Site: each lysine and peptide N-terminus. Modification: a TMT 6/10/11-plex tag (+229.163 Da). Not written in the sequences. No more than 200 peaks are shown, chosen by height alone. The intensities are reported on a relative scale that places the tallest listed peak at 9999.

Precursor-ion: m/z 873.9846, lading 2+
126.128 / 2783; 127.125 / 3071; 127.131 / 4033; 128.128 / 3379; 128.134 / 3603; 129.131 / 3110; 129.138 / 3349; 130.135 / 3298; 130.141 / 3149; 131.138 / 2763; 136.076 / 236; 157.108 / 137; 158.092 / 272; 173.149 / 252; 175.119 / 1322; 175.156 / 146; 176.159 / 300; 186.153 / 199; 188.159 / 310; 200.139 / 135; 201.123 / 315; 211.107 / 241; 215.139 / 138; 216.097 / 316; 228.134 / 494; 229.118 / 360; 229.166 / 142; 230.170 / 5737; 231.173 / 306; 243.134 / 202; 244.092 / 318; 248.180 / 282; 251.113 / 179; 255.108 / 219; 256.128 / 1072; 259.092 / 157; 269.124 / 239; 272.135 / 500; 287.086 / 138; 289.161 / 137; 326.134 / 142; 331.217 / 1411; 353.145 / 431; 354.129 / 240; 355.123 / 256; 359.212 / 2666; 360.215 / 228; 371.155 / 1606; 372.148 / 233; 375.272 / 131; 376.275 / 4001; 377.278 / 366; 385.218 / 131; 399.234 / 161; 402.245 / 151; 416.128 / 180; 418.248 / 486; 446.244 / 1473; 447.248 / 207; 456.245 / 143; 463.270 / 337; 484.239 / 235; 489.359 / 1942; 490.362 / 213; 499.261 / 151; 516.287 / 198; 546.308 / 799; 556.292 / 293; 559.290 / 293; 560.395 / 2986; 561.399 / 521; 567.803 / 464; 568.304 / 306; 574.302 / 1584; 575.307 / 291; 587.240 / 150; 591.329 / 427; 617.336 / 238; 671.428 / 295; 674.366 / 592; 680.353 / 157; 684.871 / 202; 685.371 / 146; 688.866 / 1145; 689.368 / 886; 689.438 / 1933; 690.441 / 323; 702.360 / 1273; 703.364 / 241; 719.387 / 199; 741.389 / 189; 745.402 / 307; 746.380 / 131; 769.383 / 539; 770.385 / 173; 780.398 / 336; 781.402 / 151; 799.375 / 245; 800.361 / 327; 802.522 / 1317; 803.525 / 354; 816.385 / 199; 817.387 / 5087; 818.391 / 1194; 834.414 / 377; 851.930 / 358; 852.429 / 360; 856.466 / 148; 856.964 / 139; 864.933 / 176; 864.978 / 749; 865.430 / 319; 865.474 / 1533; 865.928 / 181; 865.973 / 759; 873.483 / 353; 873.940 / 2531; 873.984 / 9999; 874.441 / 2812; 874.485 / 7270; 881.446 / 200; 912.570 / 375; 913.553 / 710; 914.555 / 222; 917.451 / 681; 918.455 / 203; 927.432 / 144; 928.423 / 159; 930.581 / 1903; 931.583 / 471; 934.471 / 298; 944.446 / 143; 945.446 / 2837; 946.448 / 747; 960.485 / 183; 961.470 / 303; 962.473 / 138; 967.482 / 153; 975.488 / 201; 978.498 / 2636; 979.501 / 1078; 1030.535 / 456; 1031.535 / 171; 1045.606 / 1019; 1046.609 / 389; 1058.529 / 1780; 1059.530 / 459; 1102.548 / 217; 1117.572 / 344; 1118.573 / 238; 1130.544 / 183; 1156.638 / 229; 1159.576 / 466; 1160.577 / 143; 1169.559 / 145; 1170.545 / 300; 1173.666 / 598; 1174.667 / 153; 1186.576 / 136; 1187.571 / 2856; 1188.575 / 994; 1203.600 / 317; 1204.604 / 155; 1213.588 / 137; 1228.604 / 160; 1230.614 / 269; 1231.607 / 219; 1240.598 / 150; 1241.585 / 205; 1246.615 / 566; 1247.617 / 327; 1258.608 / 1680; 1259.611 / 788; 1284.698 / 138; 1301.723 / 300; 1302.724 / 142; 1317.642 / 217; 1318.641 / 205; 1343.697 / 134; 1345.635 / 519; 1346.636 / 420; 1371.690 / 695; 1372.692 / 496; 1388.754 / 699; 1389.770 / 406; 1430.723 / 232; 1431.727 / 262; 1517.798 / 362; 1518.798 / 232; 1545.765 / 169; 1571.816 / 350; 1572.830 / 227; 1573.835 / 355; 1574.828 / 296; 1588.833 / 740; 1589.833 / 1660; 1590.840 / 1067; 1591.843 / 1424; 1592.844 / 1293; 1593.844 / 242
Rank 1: ESQQDQLEALK (confidence 99%)
Modified residues: only the fixed ones
Chemical formula: C69[13C]8H129N17[15N]2O26
Precursor mass error: -1.1 ppm
Share of listed intensity explained: 72%
Bonds covered: 10 of 10
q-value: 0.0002
Protein match: HL05328p (lectin-24Db, Q9VQX3)
Residues: 155-165
Species: Drosophila melanogaster
Observed mass: 1745.955 Da
Peak labels:
ion	m/z
reporter	126.128
reporter	127.125
reporter	127.131
reporter	128.128
reporter	128.134
reporter	129.131
reporter	129.138
reporter	130.135
reporter	130.141
reporter	131.138
int(LE-CO)	215.139
int(SQ)	216.097
cleaved tag	230.170
cleaved tag isotope	231.173
int(LE)	243.134
int(QD)	244.092
a1	331.217
b1	359.212
b1 isotope	360.215
int(QQD)	372.148
y1	376.275
y1 isotope	377.278
a2	418.248
b2	446.244
b2 isotope	447.248
y2	489.359
y2 isotope	490.362
a3	546.308
b3-H2O	556.292
y3	560.395
y3 isotope	561.399
b3	574.302
b3 isotope	575.307
y4-H2O	671.428
a4	674.366
y4	689.438
y4 isotope	690.441
b4	702.360
b4 isotope	703.364
b5-H2O	799.375
b5-NH3	800.361
y5	802.522
y5 isotope	803.525
b5	817.387
b5 isotope	818.391
p-H2O++	864.978
p-NH3++	865.474
p-NH3++ isotope	865.973
p++	873.984
p++ isotope	874.485
y6-H2O	912.570
y6-NH3	913.553
y6-NH3 isotope	914.555
a6	917.451
a6 isotope	918.455
b6-H2O	927.432
b6-NH3	928.423
y6	930.581
y6 isotope	931.583
b6	945.446
b6 isotope	946.448
a7	1030.535
a7 isotope	1031.535
y7	1045.606
y7 isotope	1046.609
b7	1058.529
b7 isotope	1059.530
y8-NH3	1156.638
a8	1159.576
a8 isotope	1160.577
b8-H2O	1169.559
b8-NH3	1170.545
y8	1173.666
y8 isotope	1174.667
b8	1187.571
b8 isotope	1188.575
a9	1230.614
a9 isotope	1231.607
b9-H2O	1240.598
b9-NH3	1241.585
b9	1258.608
b9 isotope	1259.611
y9-NH3	1284.698
y9	1301.723
y9 isotope	1302.724
a10	1343.697
b10	1371.690
b10 isotope	1372.692
y10	1388.754

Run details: Sample source (organism): Drosophila melanogaster. Recorded for this sample: run type: fraction series; strain: w1118; material: thorax (skeletal muscle), male; mixed conditions: age 1 week and 8 weeks; fraction: 1. The digest was prepared with trypsin. For these measurements the instrument was Orbitrap Fusion and fragmentation was done by HCD.